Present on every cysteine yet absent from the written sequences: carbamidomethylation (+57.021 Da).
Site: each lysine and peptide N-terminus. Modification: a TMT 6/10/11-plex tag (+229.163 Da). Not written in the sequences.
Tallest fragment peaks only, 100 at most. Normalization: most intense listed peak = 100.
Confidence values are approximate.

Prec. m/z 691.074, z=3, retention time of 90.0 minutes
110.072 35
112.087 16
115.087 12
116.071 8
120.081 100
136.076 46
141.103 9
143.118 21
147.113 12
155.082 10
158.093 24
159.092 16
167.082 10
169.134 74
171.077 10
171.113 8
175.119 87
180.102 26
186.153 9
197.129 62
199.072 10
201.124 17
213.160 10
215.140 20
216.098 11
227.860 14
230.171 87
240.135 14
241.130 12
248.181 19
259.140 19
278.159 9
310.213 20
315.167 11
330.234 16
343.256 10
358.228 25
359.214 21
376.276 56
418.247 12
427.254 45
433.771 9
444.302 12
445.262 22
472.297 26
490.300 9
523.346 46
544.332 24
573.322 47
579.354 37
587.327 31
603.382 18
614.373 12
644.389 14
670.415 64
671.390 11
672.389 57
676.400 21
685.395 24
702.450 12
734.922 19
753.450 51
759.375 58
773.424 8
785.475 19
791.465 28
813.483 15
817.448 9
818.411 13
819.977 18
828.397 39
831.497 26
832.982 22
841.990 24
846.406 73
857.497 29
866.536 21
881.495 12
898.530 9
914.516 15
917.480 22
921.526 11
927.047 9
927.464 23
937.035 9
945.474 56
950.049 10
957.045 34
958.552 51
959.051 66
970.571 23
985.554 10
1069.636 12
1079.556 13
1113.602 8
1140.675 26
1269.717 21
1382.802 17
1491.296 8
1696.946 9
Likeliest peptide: QSQVIEAVREVITLTR
Certainty: near certain, 99%
Modified residues: only the fixed ones; Chemical formula: C87[13C]4H160N25[15N]O28; Backbone bonds with an ion: 14 of 15
Identified fragments: imm R-NH3 = 112.087, y_1-NH3+ = 158.093, y_1+ = 175.119, intact tag = 230.171, y_2-NH3+ = 259.140, internal SQV = 315.167, a_1+ = 330.234, b_1+ = 358.228, b_2-H2O+ = 427.254, b_2+ = 445.262, y_4+ = 490.300, b_3+ = 573.322, y_10++ = 579.354, y_5+ = 603.382, b_4+ = 672.389, y_6+ = 702.450, b_11++ = 734.922, b_5+ = 785.475, b_12++ = 791.465, y_7-H2O+ = 813.483, y_7+ = 831.497, b_13-H2O++ = 832.982, b_13++ = 841.990, y_15++ = 857.497, b_14++ = 898.530, b_6+ = 914.516, y_8-NH3+ = 970.571, b_7+ = 985.554, y_9-NH3+ = 1069.636, y_10-NH3+ = 1140.675, y_11-NH3+ = 1269.717, y_12-NH3+ = 1382.802

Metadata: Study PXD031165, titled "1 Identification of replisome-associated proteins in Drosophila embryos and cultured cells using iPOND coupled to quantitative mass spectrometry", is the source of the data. The sample derives from Drosophila melanogaster. Sample details: extract: iPOND streptavidin pull-down of EdU-labelled nascent chromatin; multiplexed conditions: EdU pulse and thymidine chase replicates. Proteins were proteolysed with trypsin. Acquired with HCD fragmentation.